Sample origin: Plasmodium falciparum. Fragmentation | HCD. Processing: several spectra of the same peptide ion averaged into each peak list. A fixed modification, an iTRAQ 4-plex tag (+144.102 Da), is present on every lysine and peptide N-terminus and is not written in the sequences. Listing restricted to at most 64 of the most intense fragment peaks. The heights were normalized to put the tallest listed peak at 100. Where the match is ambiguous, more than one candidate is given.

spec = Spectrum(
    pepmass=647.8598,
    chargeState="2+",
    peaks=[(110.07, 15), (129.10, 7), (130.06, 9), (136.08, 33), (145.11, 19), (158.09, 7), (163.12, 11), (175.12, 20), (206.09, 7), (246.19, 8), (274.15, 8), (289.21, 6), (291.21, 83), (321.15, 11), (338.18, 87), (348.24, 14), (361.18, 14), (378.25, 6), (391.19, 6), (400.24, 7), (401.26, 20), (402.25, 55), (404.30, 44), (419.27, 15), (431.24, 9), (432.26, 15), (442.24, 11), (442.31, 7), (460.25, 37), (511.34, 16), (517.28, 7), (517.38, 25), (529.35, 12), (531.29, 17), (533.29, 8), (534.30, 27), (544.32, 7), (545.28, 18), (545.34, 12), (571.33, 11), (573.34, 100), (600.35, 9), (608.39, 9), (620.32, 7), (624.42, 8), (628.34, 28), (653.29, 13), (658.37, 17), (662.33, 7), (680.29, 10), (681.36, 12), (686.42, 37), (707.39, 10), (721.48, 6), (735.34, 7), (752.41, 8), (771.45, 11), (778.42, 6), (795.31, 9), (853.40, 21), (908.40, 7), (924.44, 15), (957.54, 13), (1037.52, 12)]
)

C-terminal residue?
Arginine, R.

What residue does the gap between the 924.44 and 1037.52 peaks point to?
The difference is 113.08, which corresponds to leucine or isoleucine (L/I), residue mass 113.08.

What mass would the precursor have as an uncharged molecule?
Take the m/z, subtract 1.00728, multiply what remains by 2, and you get 1293.705 Da.

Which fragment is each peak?
175.12: y(1) | 338.18: y(2) | 653.29: y(5) | 853.40: y(7) | 924.44: y(8) | 1037.52: y(9) | 442.31: b(3) | 529.35: b(4) | 957.54: b(8) | 158.09: y(1)-NH3 | 321.15: y(2)-NH3 | 511.34: b(4)-H2O | 624.42: b(5)-H2O | 136.08: Y immonium | 145.11: intact tag

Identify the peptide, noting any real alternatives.
LLASIAEDYR
Probability correct: 0.99
Could also be: none close

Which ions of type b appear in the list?
b3, b4 and b8.

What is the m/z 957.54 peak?
For m/z 957.54, the assignment is b(8): the first 8 residues (LLASIAED), charge 1+.

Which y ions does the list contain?
y1, y2, y5, y7, y8 and y9.